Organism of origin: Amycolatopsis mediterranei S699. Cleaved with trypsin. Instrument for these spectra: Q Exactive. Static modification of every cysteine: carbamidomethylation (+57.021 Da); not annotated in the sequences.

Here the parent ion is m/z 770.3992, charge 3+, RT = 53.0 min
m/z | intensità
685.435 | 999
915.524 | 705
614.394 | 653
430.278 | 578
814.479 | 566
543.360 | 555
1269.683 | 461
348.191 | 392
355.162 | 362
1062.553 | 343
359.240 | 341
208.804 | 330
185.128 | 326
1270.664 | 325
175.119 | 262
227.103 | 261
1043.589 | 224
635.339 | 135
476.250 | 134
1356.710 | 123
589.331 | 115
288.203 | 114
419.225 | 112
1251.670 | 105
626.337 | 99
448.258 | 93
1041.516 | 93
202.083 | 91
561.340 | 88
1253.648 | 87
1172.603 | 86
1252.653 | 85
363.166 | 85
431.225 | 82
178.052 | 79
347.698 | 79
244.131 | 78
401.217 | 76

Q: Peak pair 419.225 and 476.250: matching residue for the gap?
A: The gap comes to 57.025. The residue that fits is glycine (G), residue mass 57.021.

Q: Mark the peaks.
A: y7 (685.44), y9 (915.52), y6 (614.39), y4 (430.28), y8 (814.48), y5 (543.36), y12 (1269.68), b3 (348.19), int PEQ (355.16), y3 (359.24), b2 (185.13), y1 (175.12), int PE (227.10), y10 (1043.59), y12++ (635.34), b5 (476.25), y13 (1356.71), b6 (589.33), y2 (288.20), b4 (419.23), y12-H2O (1251.67), y12-H2O++ (626.34), a5 (448.26), int SN (202.08), a6 (561.34), y12-NH3 isotope (1253.65), y12-NH3 (1252.65), b4-H2O (401.22)

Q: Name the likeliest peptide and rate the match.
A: ALYAGISNYSPEQTEAALAALR
Estimated confidence: 0.99
Runners-up: none

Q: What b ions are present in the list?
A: b2, b3, b4, b5 and b6.

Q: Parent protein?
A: Aldo/keto reductase (RAM_26420, A0A9R0NZY6), residues 163 to 184.

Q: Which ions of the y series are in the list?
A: y1, y2, y3, y4, y5, y6, y7, y8, y9, y10, y12 and y13.